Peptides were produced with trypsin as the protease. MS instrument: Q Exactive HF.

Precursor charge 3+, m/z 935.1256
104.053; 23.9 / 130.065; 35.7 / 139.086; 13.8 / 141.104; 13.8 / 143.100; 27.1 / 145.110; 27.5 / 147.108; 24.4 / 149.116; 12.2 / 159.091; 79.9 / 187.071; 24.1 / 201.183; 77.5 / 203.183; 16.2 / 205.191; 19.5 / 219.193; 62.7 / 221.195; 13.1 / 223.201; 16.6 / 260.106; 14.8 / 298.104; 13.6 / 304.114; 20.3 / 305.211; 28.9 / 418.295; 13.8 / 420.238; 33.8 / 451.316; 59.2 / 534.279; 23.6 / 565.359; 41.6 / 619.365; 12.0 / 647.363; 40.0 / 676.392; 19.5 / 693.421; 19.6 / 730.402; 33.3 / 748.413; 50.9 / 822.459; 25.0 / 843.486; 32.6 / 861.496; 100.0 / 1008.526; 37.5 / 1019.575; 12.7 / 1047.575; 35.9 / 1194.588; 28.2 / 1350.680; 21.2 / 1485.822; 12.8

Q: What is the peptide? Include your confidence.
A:
1. [iTRAQ8plex]-DNLTLWTSDMQGEGEEQNK[iTRAQ8plex] | 99%

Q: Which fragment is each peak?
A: {"104.053": "imm M", "159.091": "imm W", "187.071": "internal-GE", "260.106": "internal-MQ", "304.114": "internal-TSD", "305.211": "tag ion", "420.238": "b1", "451.316": "y1", "534.279": "b2", "565.359": "y2", "619.365": "a3", "647.363": "b3", "676.392": "y3-NH3", "693.421": "y3", "730.402": "b4-H2O", "748.413": "b4", "822.459": "y4", "843.486": "b5-H2O", "861.496": "b5", "1008.526": "y6", "1019.575": "a6", "1047.575": "b6", "1194.588": "y8", "1350.680": "b9"}

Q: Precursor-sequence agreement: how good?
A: The computed m/z is 935.1270; the error is therefore -1.5 ppm.